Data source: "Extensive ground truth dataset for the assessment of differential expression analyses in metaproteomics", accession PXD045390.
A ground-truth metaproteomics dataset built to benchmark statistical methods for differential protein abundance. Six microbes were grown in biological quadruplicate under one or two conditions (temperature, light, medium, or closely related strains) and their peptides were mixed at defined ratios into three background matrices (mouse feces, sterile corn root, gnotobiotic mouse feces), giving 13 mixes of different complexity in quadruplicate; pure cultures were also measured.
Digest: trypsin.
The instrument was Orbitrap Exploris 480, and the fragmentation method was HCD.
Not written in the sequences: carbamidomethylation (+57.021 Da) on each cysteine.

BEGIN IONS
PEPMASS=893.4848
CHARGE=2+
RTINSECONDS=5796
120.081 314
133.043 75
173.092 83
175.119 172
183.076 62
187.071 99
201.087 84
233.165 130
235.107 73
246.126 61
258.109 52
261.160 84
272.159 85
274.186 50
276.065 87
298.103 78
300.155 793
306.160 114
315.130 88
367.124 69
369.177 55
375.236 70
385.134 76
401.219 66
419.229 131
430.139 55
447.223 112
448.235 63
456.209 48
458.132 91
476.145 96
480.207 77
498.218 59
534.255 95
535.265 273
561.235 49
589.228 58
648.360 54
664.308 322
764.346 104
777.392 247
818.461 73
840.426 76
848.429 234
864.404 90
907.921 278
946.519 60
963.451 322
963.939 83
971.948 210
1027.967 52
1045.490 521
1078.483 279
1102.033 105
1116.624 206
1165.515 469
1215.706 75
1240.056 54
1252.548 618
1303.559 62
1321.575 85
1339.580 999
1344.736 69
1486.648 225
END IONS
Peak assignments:
- 448.235: y4
- 648.360: y6
- 818.461: y8
- 946.519: y9
- 1116.624: y11
- 1215.706: y12
- 1344.736: y13
- 201.087: b2
- 401.219: y8-NH3 2+
- 183.076: b2-H2O
- 173.092: a2
Candidates, best first:
  EALQEVGLQGITVTEAK | strong, 90%
Molecular formula: C77H132N20O28 | Calculated monoisotopic mass: 1784.9520 Da | Explained intensity: 9% | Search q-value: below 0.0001
Looks chimeric with: ADLFSSSDDALECTVR (2+), giving y1 175.119, b2 187.071, y2 274.186, b3 300.155, y3 375.236, b4 447.223, b5 534.255, y4 535.265, y5 664.308, y6 777.392, y7 848.429, y8 963.451, y9 1078.483, y10 1165.515, y11 1252.548, y12 1339.580, y13 1486.648